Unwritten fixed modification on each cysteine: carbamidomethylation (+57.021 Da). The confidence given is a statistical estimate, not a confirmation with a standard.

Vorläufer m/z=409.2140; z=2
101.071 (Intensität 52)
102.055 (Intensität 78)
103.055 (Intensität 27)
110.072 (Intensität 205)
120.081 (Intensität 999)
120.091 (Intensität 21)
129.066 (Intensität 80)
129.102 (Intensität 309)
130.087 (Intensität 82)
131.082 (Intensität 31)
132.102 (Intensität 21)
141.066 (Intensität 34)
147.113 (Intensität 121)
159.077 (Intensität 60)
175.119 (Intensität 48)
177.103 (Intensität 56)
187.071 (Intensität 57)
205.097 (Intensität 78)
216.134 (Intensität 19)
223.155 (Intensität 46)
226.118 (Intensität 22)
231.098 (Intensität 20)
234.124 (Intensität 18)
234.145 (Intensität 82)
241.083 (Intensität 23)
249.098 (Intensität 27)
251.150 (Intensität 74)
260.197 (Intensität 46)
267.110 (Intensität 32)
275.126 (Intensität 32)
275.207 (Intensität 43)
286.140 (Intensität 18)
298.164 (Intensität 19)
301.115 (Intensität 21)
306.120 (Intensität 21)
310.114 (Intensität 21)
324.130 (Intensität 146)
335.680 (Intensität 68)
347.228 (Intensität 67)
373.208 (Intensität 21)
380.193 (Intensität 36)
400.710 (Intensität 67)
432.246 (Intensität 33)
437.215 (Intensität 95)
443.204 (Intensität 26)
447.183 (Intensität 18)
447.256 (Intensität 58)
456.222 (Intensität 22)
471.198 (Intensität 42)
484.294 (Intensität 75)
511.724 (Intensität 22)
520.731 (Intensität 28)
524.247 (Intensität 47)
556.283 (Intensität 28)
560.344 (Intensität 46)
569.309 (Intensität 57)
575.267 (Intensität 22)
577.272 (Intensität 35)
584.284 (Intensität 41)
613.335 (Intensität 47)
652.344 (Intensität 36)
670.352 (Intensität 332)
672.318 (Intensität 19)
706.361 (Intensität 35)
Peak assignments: immonium E = 102.055, immonium H = 110.072, immonium F = 120.081, y1-H2O = 129.102, y1-NH3 = 130.087, y1 = 147.113, int. GE-CO = 159.077, a2 = 177.103, int. GE = 187.071, b2 = 205.097, y2-H2O = 216.134, int. HL-CO = 223.155, y2 = 234.145, int. EH-H2O = 249.098, int. HL = 251.150, int. EH = 267.110, y5-H2O²⁺ = 298.164, int. GEH-H2O = 306.120, int. GEH = 324.130, y6²⁺ = 335.680, y3 = 347.228, int. EHL = 380.193, int. GEHL = 437.215, a4 = 443.204, b4 = 471.198, b5 = 584.284, y5 = 613.335, y6-H2O = 652.344, y6 = 670.352
Putative IDs:
  FGEHLSK (confident)
Modified residues: none | Calculated mass: 816.4130 Da | Precursor error: +0.5 ppm | Share of listed intensity explained: 73% | Cleavages seen: 5 of 6 | Precursor neutral mass: 816.413 Da | Residues the ladder does not order: E3-H4

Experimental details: The protease here was trypsin. Which fragmentation method? HCD.